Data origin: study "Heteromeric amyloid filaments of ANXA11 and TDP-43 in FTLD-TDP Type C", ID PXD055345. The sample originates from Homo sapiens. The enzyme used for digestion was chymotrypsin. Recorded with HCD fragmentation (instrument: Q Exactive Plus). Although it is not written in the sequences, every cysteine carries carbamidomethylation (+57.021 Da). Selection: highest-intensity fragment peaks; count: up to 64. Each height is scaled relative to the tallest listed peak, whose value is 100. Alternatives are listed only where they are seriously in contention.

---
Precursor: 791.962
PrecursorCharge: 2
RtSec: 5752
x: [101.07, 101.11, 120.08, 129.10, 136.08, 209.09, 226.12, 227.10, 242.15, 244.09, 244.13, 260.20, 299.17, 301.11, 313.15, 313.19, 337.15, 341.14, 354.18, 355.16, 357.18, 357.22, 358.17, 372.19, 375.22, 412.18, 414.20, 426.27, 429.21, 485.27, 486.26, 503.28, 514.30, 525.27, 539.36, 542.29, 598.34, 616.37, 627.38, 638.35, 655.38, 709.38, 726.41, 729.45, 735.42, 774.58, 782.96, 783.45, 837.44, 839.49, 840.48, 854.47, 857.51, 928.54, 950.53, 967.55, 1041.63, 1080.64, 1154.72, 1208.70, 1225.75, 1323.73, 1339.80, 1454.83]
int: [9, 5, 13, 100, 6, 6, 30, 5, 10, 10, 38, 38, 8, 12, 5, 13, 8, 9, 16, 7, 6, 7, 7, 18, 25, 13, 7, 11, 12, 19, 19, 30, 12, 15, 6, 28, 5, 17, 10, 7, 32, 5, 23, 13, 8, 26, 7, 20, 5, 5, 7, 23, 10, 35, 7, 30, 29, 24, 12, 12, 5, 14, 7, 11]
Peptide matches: {"KDNALLAQLIQDKL": "99%"}
Modifications: none | Calculated mass: 1581.9090 Da | Protein match: Syntaxin-binding protein 1 (STXBP1, P61764) | Protein positions: 196-209 | Observed mass: 1581.909 Da | Order not shown by the fragments: K13-L14
Peak assignments: 101.07 immonium Q, 101.11 a1, 226.12 b2-18, 227.10 b2-17, 242.15 internal QL, 244.09 internal QD, 244.13 b2, 260.20 y2, 299.17 internal NAL, 301.11 internal DNA, 313.19 internal LAQ, 341.14 b3-17, 357.18 internal IQD, 357.22 y3-18, 358.17 b3, 372.19 internal QDK, 375.22 y3, 412.18 b4-17, 414.20 internal DNAL, 426.27 internal LLAQ, 429.21 b4, 485.27 y4-18, 486.26 y4-17, 503.28 y4, 514.30 a5, 525.27 b5-17, 542.29 b5, 616.37 y5, 627.38 a6, 638.35 b6-17, 655.38 b6, 709.38 b7-17, 726.41 b7, 729.45 y6, 782.96 precursor-18^2, 783.45 precursor-17^2, 837.44 b8-17, 839.49 y7-18, 840.48 y7-17, 854.47 b8, 857.51 y7, 928.54 y8, 950.53 b9-17, 967.55 b9, 1041.63 y9, 1080.64 b10, 1154.72 y10, 1208.70 b11, 1225.75 y11, 1323.73 b12, 1339.80 y12, 1454.83 y13